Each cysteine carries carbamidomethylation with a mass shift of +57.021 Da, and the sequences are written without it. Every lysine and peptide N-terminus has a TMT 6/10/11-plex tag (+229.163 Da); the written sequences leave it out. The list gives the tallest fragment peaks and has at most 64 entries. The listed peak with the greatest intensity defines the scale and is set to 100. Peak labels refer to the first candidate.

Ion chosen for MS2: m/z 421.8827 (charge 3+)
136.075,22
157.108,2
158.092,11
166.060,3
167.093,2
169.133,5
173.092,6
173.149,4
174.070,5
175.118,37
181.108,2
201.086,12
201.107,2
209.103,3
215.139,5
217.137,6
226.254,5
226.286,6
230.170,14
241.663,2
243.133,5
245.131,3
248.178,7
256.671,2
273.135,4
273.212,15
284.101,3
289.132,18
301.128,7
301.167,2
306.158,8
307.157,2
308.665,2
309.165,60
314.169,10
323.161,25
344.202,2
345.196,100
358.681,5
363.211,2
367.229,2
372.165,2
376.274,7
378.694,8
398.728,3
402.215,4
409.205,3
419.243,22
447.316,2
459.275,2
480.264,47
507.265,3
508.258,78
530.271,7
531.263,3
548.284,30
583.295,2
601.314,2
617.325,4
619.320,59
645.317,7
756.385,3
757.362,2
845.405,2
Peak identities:
136.075 → Imm-Y
157.108 → y1-H2O
158.092 → y1-NH3
173.092 → int(AE-CO)
175.118 → y1
181.108 → int(HA-CO)
201.086 → int(AE)
209.103 → int(HA)
215.139 → int(EL-CO)
217.137 → int(LM-CO)
230.170 → cleaved tag
243.133 → int(EL)
245.131 → int(LM)
273.135 → int(YH-CO)
289.132 → y2-NH3
301.128 → int(YH)
306.158 → y2
314.169 → int(AEL)
323.161 → b3 2+
345.196 → b1
358.681 → b4 2+
372.165 → int(YHA)
378.694 → y6 2+
402.215 → y3-NH3
419.243 → y3
480.264 → a2
508.258 → b2
530.271 → y4-H2O
531.263 → y4-NH3
548.284 → y4
601.314 → y5-H2O
617.325 → a3
619.320 → y5
645.317 → b3
756.385 → y6
Call: DYHAELMR (0.99)
Monoisotopic mass: 1262.6280 Da | Mass error: -1.4 ppm | Backbone bonds with an ion: 7 of 7 | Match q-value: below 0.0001 | Organism: Homo sapiens | Precursor neutral mass: 1262.626 Da

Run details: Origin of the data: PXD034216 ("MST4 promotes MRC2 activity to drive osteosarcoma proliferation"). The sample analysed here came from Homo sapiens. The sample: strain: SaOS-2; material: osteosarcoma cells; tmt mix: MST4 overexpression and empty vector control, three replicates each. The protein sample was treated with trypsin for digestion. Measured on Orbitrap Fusion (HCD).